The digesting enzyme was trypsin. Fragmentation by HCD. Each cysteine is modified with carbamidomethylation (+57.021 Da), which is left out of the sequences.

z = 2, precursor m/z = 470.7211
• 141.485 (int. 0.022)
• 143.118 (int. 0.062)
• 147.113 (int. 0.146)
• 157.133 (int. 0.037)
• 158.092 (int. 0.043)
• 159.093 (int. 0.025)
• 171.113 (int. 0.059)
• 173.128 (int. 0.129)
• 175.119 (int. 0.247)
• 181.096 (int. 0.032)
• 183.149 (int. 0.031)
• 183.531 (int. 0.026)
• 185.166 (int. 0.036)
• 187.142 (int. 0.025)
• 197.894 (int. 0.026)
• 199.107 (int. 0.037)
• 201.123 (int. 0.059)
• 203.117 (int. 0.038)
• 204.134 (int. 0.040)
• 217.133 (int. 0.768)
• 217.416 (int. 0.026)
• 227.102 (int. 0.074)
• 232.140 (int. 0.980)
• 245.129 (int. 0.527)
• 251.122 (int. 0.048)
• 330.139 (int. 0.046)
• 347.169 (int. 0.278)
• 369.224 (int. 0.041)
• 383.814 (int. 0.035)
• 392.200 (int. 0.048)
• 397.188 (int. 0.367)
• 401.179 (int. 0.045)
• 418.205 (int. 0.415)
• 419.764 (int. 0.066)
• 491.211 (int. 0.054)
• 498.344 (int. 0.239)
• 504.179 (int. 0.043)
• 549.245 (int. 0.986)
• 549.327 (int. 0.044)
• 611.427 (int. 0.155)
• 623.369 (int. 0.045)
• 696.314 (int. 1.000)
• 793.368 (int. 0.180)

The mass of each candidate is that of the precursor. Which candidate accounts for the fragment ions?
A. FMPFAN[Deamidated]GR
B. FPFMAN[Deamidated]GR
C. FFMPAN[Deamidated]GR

B
Series b and y, matched ions: 6 for A, 10 for B and 6 for C.

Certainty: near certain, 99%
Identified fragments: 175.119 [y1], 232.140 [y2], 347.169 [y3], 418.205 [y4], 549.245 [y5], 696.314 [y6], 793.368 [y7], 397.188 [y7^2], 245.129 [b2], 392.200 [b3], 158.092 [y1-NH3], 330.139 [y3-NH3], 401.179 [y4-NH3], 217.133 [a2]